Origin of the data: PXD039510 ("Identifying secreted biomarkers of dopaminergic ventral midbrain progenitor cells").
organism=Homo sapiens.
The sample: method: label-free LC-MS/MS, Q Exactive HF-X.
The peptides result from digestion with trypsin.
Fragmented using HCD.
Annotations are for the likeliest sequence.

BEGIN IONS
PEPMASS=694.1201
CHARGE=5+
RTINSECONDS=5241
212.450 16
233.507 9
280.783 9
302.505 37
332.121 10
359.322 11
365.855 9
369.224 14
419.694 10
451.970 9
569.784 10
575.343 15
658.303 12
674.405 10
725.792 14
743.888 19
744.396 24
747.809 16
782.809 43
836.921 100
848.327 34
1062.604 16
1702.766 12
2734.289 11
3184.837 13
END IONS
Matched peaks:
575.343: y5
658.303: b6
674.405: y6
725.792: b12(2+)
743.888: y14(2+)
744.396: y14(2+) iso1
782.809: b13(2+)
836.921: y16(2+)
848.327: b14(2+)
1062.604: y10
Best match: KEDEGVYQC[Cysteinyl]HAANMVGEAESHSTVTVLDLSK
Match confidence: very weak
Observed mass: 3465.564 Da